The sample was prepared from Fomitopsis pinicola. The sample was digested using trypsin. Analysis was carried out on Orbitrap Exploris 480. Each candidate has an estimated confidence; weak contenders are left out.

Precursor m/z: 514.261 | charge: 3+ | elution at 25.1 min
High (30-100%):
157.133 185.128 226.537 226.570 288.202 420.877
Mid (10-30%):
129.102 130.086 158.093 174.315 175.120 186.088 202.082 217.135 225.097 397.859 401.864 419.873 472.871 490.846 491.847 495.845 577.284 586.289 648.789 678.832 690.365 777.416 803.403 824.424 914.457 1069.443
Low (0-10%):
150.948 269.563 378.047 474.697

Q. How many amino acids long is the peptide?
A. Length: 15 residues.

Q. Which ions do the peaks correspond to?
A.
* 175.120 = y1 +R
* 288.202 = y2 +L
* 690.365 = y6
* 777.416 = y7 +S
* 914.457 = y8 +H
* 586.289 = y11++ +AGE
* 678.832 = y13++ +AN
* 185.128 = b2 +AI
* 158.093 = y1-NH3
* 577.284 = y11-H2O++
* 157.133 = a2
* 186.088 = AN internal
* 225.097 = HS internal

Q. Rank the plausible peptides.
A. AIANAGEHSSSIDLR
Confidence in the match: secure

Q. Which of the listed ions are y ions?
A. y1, y2, y6, y7, y8, y11 and y13.

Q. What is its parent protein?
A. General negative regulator of transcription subunit 1 (DAEQUDRAFT_660837, A0A165U1E3, Daedalea quercina), residues 654 to 668; the same sequence is also encoded elsewhere (other genes: 1).

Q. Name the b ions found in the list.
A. b2.

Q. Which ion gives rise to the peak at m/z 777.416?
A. Peak m/z 777.416 -> y7: the last 7 residues (SSSIDLR), charge 1+.